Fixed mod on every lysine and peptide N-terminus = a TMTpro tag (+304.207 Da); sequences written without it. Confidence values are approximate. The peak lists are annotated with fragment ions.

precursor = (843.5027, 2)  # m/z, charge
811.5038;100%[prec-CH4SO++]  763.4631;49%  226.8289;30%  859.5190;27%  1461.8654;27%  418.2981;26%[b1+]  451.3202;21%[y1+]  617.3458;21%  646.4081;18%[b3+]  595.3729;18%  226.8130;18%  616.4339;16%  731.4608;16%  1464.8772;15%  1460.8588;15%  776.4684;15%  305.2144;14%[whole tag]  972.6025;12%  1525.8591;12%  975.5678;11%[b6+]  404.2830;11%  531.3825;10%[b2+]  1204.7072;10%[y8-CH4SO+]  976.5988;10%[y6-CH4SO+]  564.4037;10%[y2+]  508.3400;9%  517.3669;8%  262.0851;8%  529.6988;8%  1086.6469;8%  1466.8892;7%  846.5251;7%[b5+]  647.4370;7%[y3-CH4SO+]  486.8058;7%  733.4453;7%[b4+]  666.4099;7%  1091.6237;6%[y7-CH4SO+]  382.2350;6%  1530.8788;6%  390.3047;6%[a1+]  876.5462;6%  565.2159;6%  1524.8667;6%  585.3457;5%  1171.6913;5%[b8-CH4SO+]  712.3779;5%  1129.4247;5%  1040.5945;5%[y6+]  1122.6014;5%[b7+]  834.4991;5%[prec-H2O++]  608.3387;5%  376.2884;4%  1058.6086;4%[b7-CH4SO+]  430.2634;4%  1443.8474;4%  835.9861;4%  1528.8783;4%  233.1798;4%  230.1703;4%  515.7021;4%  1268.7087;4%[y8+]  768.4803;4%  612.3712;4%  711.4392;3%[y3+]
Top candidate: IIDSLEM(ox)LK
Match confidence: 99%
Formula: C63[13C]14H134N12[15N]4O22S
Cleavages seen: 8 of 8
Taxon: Bdellovibrio bacteriovorus
Apparently also in the isolation window: VIVDQINM(ox)VDGFLPASGK/3 at m/z 843.14, with y2+ 508.34, b2+ 517.37, y3+ 595.37, b3+ 616.43, y4+ 666.41, b4+ 731.46, y5+ 763.46, b5+ 859.52, y6+ 876.55, b6+ 972.60, b7+ 1086.65

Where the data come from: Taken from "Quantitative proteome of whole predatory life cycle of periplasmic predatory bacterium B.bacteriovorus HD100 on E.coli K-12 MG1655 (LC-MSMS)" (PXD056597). The sample was obtained from Bdellovibrio bacteriovorus HD100. Recorded for this sample: strain: HD100 and K-12 MG1655; material: cell pellet; genotype: wild type; medium: Ca/HEPES buffer. enzyme=trypsin. Analysis was carried out on Orbitrap Fusion Lumos.